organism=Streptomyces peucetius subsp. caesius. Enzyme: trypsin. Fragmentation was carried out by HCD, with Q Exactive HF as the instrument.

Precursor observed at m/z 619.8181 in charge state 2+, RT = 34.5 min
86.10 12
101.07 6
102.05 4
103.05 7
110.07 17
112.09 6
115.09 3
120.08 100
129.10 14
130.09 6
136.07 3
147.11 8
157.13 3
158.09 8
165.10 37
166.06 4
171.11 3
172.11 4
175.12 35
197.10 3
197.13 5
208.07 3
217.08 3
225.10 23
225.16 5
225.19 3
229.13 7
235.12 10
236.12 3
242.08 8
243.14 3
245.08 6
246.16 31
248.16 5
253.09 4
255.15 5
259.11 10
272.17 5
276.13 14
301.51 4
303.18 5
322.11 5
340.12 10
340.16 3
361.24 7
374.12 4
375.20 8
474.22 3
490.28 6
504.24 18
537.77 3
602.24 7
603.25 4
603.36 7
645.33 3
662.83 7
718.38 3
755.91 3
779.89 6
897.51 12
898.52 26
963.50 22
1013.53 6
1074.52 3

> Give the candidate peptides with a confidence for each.
FQGSTDIELTK
Match probability: 99%
Other possibilities: nothing close

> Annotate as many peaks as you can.
imm. L/I: 86.10
imm. Q: 101.07
imm. E: 102.05
imm. F: 120.08
y1-H2O+: 129.10
y1-NH3+: 130.09
y1+: 147.11
y2+: 248.16
b2-NH3+: 259.11
b2+: 276.13
y3+: 361.24
y4+: 490.28
y10-NH3++: 537.77
y5+: 603.36
y9+: 963.50
b10-H2O+: 1074.52